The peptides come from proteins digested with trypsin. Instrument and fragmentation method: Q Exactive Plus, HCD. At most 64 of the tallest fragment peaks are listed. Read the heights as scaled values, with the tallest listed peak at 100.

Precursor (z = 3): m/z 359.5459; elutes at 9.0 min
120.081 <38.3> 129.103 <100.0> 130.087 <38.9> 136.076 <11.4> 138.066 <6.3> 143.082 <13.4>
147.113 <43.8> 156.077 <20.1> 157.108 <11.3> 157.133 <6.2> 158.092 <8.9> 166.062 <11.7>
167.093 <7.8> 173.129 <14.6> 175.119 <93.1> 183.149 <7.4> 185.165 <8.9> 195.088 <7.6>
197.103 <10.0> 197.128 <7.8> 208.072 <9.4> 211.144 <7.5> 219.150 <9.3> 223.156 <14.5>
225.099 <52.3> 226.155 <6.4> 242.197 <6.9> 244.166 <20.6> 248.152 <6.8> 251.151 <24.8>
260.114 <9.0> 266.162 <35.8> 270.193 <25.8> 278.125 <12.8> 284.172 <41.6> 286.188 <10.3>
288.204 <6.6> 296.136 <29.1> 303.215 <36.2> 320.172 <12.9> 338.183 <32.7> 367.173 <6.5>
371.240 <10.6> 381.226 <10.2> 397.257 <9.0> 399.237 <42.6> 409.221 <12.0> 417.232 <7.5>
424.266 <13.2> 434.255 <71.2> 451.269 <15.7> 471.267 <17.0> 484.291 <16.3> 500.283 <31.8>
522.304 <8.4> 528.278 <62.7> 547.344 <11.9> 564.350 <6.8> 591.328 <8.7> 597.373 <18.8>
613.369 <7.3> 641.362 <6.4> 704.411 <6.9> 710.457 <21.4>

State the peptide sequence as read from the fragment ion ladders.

The neutral mass of the precursor (m/z 359.5459, 3+) is 1075.616 Da.

y ladder, read from the C-terminal end, beginning with water plus a proton (19.018):
y1 147.113: +128.095 = K
y2 284.172: +137.059 = H
y3 397.257: +113.085 = L/I
y4 484.291: +87.034 = S
y5 597.373: +113.082 = L/I
y6 710.457: +113.084 = L/I
Subtract the last y ion from the whole peptide (MH+): 366.17 = a stretch that the mass alone does not identify

b series, N-terminal residue first, counted from a proton (1.007):
b2 143.082: +142.075 = perhaps A + A
b4 367.173: +224.091 = a gap consistent with H + S

Sequence with mass gaps: <142.075><224.091>LLSLHK. I and L are not distinguished.

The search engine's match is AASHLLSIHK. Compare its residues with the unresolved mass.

AA accounts for the 142.075 gap (calc. 142.074).
SH accounts for the 224.091 gap (calc. 224.091).
Its calculated mass is 1075.614 Da, and the precursor gives 1075.616.

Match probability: 99%
Explained peaks: 129.103 = y(1)-H2O; 147.113 = y(1); 284.172 = y(2); 130.087 = y(1)-NH3; 266.162 = y(2)-H2O; 710.457 = y(6); 597.373 = y(5); 484.291 = y(4); 143.082 = b(2); 424.266 = y(7)++; 397.257 = y(3); 367.173 = b(4)